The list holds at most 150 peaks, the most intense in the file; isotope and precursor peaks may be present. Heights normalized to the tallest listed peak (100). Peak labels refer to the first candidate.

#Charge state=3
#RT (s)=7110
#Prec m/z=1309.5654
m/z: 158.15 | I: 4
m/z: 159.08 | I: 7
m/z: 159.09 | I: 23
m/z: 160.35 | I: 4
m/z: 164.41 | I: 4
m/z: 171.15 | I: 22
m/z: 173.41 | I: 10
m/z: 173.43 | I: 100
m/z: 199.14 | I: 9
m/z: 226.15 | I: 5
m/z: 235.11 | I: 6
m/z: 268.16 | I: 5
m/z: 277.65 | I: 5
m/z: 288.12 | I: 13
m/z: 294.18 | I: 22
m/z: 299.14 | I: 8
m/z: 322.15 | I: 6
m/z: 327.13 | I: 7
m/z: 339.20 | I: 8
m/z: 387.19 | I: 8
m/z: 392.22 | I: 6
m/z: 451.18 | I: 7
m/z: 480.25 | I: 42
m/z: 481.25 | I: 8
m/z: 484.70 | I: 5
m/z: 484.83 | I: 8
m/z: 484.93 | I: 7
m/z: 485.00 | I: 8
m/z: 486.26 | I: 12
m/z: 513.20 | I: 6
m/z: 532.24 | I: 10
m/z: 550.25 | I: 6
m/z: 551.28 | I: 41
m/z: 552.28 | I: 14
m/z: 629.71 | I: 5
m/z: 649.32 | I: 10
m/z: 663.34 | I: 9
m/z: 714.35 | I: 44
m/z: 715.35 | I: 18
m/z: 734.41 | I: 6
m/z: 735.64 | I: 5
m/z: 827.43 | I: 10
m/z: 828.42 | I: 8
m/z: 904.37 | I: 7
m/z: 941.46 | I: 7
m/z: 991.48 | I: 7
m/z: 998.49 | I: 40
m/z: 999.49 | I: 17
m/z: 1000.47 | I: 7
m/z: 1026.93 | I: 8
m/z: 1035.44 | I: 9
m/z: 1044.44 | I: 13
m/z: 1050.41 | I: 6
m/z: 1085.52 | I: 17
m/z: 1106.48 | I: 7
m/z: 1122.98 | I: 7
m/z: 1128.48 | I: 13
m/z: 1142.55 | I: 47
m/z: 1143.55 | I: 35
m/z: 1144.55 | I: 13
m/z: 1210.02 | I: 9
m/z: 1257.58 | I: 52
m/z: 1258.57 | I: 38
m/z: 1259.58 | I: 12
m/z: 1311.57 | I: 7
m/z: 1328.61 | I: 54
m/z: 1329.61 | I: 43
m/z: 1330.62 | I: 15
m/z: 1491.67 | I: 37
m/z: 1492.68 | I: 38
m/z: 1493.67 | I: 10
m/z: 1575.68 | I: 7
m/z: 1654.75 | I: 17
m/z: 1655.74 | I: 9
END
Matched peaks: 294.18 y2 +FK; 480.25 y4 +GE; 551.28 y5 +A; 714.35 y6 +Y; 827.43 y7 +L; 941.46 y8 +N; 998.49 y9 +G; 1085.52 y10 +S; 1142.55 y11 +G; 1257.58 y12 +D; 1328.61 y13 +A; 1491.67 y14 +Y; 1654.75 y15 +Y; 199.14 b2 +VV; 486.26 b5 +SAE; 649.32 b6 +Y; 1311.57 y13-NH3; 268.16 b3-H2O; 339.20 b4-H2O; 1035.44 b18-NH3 2+; 1128.48 b19-NH3 2+; 171.15 a2; 159.08 SA internal; 235.11 YA internal; 288.12 SAE internal; 299.14 YY-CO internal; 327.13 YY internal; 387.19 VSAE internal; 451.18 SAEY internal; 159.09 immonium W; 481.25 y4 M+1; 552.28 y5 M+1; 715.35 y6 M+1; 999.49 y9 M+1; 1143.55 y11 M+1; 1144.55 y11 M+2; 1258.57 y12 M+1; 1259.58 y12 M+2; 1329.61 y13 M+1; 1330.62 y13 M+2; 1492.68 y14 M+1; 1493.67 y14 M+2; 1655.74 y15 M+1
First choice: VVSAEYLNEDKYNDDEDSWYYADGSGNLYAGEFK 90%
PTMs: none; Calculated mass: 3925.6755 Da; Error: -0.3 ppm; Intensity explained: 74%; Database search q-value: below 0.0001; Stretches of unproven order: S3-E5, L7-W19, G31-E32, F33-K34

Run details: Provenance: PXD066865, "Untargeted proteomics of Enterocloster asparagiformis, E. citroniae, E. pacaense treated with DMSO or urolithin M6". Digestion: trypsin. For these measurements the instrument was Orbitrap Fusion.